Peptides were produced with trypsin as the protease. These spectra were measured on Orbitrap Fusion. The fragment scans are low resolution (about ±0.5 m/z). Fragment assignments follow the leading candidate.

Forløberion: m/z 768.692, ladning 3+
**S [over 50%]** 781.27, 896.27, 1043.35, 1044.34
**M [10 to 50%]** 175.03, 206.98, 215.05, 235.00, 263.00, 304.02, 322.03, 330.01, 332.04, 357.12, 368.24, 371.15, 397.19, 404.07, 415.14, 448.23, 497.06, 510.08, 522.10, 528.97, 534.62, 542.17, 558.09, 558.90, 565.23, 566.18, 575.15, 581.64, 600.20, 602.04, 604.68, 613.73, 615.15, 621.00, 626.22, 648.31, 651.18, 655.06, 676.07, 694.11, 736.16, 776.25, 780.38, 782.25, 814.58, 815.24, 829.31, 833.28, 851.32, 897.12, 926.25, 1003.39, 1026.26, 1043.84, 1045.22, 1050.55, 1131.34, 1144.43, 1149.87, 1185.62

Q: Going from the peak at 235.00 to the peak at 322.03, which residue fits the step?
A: The gap comes to 87.03. The residue that fits is serine (S), residue mass 87.03.

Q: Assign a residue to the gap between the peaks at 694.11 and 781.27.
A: Taking the difference yields 87.16, in agreement with serine (S), residue mass 87.03.

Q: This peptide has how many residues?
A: 21 amino acid residues.

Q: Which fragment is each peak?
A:
y1: 175.03
y2: 304.02
y4: 522.10
y6: 694.11
y7: 781.27
y8: 896.27
y9: 1043.35
b2: 235.00
b3: 322.03
b6: 736.16
b7²⁺: 404.07
b11²⁺: 581.64
b11-H2O: 1144.43
a2: 206.98
y7 M+1: 782.25
y8 M+1: 897.12

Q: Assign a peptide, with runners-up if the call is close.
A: SFSLWDAAGNLVFDSGDAFER
Match confidence: almost certain

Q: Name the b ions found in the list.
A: b2, b3, b6, b7 and b11.

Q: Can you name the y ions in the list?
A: y1, y2, y4, y6, y7, y8 and y9.